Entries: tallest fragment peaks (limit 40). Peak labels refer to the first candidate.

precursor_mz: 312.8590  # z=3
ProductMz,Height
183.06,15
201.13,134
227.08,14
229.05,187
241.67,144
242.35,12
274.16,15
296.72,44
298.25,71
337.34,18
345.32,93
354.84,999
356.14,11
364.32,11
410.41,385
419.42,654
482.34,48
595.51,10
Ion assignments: 345.32: y3; 482.34: y4; 241.67: y4²⁺; 298.25: y5²⁺; 354.84: y6²⁺; 419.42: y7²⁺; 229.05: b2; 296.72: b5²⁺; 410.41: y7-H2O²⁺; 201.13: a2
Proposed peptide: VELLHAVR
ID confidence: confident
Close rivals: none found
Molecular formula: C42H73N13O11 | Precursor mass error: -0.1 ppm | Share of listed intensity explained: 96% | Bonds covered: 5 of 7 | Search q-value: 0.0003 | Protein: Os02g0202300 protein (Os02g0202300, Q0E2Z5) | Protein positions: 30-37 | Protein's organism: Oryza sativa | Stretches of unproven order: A6-R8

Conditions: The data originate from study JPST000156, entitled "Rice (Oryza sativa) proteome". Species of origin: Oryza sativa. Sample conditions: material: undifferentiated cultured cells; extract: tryptic digest. The digestion used trypsin. MS/MS acquired on LTQ Orbitrap. The fragment scans are low resolution (about ±0.5 m/z).